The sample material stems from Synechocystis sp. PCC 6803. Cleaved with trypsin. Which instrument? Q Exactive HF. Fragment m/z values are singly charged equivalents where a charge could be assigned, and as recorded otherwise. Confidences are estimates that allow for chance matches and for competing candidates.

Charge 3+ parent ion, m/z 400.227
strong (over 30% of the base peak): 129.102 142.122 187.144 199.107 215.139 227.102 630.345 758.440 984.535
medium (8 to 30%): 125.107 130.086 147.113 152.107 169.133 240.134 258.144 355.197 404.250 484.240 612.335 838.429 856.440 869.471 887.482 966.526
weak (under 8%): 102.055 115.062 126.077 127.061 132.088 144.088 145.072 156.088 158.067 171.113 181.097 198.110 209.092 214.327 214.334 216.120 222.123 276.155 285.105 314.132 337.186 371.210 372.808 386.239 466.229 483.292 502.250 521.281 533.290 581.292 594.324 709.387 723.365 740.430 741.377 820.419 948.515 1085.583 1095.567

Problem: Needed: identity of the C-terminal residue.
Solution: The residue is lysine (K).

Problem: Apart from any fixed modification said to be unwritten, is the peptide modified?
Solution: Negative.

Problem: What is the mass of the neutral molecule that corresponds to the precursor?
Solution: 1197.659 Da; that is (m/z − 1.00728) times 3.

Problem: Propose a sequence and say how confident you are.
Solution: LTPEKPEKEK (confident)

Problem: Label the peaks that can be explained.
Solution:
  102.06 E immonium
  129.10 y1-H2O
  130.09 y1-NH3
  147.11 y1
  171.11 internal TP-CO
  181.10 internal TP-H2O
  187.14 a2
  199.11 internal TP
  209.09 internal PE-H2O
  215.14 b2
  227.10 internal PE
  258.14 y2-H2O
  276.16 y2
  337.19 internal PEK-H2O
  355.20 internal PEK
  371.21 y6-NH3^2
  386.24 y3-H2O
  404.25 y3
  483.29 internal KPEK
  484.24 internal EKPE
  533.29 y4
  581.29 internal PEKPE
  612.34 y5-H2O
  630.35 y5
  709.39 internal PEKPEK
  740.43 y6-H2O
  758.44 y6
  869.47 y7-H2O
  887.48 y7
  966.53 y8-H2O
  984.54 y8
  1085.58 y9